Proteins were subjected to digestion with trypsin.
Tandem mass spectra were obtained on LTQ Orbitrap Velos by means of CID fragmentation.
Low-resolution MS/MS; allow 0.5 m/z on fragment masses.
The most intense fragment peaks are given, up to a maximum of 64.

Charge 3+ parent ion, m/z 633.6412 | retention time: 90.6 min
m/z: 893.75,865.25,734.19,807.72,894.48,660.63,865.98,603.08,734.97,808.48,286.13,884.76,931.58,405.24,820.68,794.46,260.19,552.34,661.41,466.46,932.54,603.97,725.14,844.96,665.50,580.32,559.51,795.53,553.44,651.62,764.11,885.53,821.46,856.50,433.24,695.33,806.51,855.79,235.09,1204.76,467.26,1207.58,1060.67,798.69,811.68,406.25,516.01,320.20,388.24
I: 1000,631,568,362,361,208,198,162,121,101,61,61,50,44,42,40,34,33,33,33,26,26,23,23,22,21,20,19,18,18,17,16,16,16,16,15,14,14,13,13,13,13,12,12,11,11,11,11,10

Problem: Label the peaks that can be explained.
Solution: 260.19: y2, 286.13: b3, 405.24: a4, 433.24: b4, 466.46: y7²⁺, 552.34: y4, 559.51: y9²⁺, 580.32: b5, 603.08: y10²⁺, 660.63: y11²⁺, 665.50: y5, 734.19: y12²⁺, 794.46: y6, 795.53: y6 13C, 807.72: y13²⁺, 820.68: b14²⁺, 865.25: y14²⁺, 893.75: y15²⁺, 931.58: y7, 932.54: y7 13C

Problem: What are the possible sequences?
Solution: IGDFFDSSVHEIYEIK - secure, 99%

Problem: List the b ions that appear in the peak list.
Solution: b3, b4, b5 and b14.

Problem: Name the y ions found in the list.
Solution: y2, y4, y5, y6, y7, y9, y10, y11, y12, y13, y14 and y15.